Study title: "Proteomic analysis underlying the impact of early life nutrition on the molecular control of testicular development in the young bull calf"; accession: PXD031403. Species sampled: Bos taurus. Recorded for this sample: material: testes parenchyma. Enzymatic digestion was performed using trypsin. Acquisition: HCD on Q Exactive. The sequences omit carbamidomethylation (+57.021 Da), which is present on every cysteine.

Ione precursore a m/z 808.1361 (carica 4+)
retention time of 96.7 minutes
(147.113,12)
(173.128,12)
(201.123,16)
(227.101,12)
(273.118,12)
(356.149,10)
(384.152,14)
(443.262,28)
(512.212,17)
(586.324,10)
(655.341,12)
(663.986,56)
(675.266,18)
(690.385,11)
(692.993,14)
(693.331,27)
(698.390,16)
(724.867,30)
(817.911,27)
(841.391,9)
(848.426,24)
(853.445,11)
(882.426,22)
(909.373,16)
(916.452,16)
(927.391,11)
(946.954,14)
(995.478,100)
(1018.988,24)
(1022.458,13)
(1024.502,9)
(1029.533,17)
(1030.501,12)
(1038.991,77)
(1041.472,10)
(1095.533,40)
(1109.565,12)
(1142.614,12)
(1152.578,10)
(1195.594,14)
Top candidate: ESGQQYFSIISPEEWGTSRPHDFLGAYK (confidence 0.90)
Modifications: none
Mass error: +0.0 ppm
Share of listed intensity explained: 73%
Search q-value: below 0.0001
From protein: Chromosome 3 C1orf50 homolog (C3H1orf50, F1MZT6)
Organism: Bos taurus
Stretches of unproven order: E1-F7, G16-D22, F23-Y27
Assignments:
y1	147.113
y6	698.390
y13++	724.867
y14++	817.911
y15++	882.426
y16++	946.954
y17++	995.478
y17+++	663.986
y18++	1038.991
y18+++	692.993
y19++	1095.533
y21++	1195.594
b8	927.391
y9-NH3	1030.501
b4-H2O	384.152
b5-H2O	512.212
b6-H2O	675.266
b8-H2O	909.373
b9-H2O	1022.458
internal SI-CO	173.128
internal SI	201.123
internal PE	227.101
internal SGQ	273.118
y18+++ M+1	693.331
Probably co-isolated: FPEVIINFPDPAQK, charge 2, m/z 807.93; its peaks: y4 443.262, b5 586.324, y6 655.341, y8 916.452, y9 1029.533, y10 1142.614